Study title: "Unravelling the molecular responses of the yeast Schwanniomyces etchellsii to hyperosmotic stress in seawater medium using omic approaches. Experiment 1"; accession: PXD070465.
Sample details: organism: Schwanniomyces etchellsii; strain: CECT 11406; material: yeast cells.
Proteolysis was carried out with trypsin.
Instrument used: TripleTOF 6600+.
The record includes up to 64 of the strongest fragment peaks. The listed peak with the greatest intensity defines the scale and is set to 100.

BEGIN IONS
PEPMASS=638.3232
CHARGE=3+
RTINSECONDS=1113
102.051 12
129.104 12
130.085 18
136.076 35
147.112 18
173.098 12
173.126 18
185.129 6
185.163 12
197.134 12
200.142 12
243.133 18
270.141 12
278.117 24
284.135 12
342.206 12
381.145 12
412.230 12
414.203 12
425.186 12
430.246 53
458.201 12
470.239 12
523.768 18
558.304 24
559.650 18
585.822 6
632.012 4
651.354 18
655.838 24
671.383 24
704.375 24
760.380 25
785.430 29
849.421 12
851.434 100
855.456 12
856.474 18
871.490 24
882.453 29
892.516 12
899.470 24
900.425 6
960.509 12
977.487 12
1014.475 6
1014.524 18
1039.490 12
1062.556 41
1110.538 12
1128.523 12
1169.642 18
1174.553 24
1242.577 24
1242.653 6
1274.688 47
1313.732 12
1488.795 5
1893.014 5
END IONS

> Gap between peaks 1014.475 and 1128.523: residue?
For a gap of 114.048, the match is asparagine (N), with residue mass 114.043.

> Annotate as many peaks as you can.
147.112 [y1], 430.246 [y3], 558.304 [y4], 671.383 [y5], 785.430 [y6], 899.470 [y7], 1062.556 [y8], 900.425 [y15²⁺], 651.354 [b6], 851.434 [b8], 1014.475 [b9], 1128.523 [b10], 1242.577 [b11], 129.104 [y1-H2O], 130.085 [y1-NH3], 882.453 [y7-NH3], 1174.553 [y9-NH3], 704.375 [b7-H2O], 1110.538 [b10-H2O], 470.239 [internal NNIQ], 136.076 [immonium Y]

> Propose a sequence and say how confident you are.
LIHGETAEYNNIQPWK
P(correct): 99%
Other possibilities: none found

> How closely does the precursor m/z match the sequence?
The theoretical m/z is 638.3232, which gives an error of -0.1 ppm.

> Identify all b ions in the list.
b6, b8, b9, b10 and b11.